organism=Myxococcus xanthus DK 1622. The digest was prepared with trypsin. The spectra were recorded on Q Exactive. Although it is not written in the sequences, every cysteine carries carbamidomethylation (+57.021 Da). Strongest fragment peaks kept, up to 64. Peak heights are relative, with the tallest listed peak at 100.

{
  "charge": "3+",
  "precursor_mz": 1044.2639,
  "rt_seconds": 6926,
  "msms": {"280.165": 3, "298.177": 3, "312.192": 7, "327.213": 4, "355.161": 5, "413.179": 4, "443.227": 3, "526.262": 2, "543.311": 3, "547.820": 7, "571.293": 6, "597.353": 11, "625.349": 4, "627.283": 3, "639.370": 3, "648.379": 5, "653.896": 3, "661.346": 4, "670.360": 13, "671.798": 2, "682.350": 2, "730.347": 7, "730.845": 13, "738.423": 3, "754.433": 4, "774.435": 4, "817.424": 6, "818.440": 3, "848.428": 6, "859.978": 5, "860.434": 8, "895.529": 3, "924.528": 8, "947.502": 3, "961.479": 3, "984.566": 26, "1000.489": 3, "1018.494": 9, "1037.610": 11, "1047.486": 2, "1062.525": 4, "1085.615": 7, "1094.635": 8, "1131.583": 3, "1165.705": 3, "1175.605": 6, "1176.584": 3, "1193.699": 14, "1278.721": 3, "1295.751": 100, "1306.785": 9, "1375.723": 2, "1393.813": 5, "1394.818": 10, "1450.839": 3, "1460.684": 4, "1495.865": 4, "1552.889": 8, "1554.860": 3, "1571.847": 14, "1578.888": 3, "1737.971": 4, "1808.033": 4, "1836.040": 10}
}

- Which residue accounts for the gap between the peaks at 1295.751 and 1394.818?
  Spacing 99.067 -> valine (V), residue mass 99.068.

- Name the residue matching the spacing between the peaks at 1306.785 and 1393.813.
  Taking the difference yields 87.028, in agreement with serine (S), residue mass 87.032.

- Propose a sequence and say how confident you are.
  AVRPGGTVSVIGVLSGGAGTVPLTPILMQNLR
Assignment confidence: secure

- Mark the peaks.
  280.165: internal TVP-H2O, 298.177: internal TVP, 312.192: internal PLT, 327.213: b3, 543.311: y9++, 547.820: b12++, 597.353: b13++, 639.370: y11-H2O++, 648.379: y11++, 653.896: b14++, 661.346: y5, 738.423: b8, 754.433: b17++, 774.435: y6, 859.978: b20-H2O++, 924.528: b10, 984.566: y8, 1037.610: b11, 1085.615: y9, 1094.635: b12, 1165.705: a13, 1193.699: b13, 1278.721: y11-NH3, 1295.751: y11, 1306.785: b14, 1393.813: b15, 1394.818: y12, 1450.839: b16, 1495.865: y13, 1552.889: y14, 1578.888: b18, 1737.971: y17, 1808.033: a21, 1836.040: b21

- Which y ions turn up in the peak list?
  y5, y6, y8, y9, y11, y12, y13, y14 and y17.

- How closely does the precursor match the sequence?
  With a calculated m/z of 1044.2638, the error comes to +0.1 ppm.

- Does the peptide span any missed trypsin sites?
  It has none.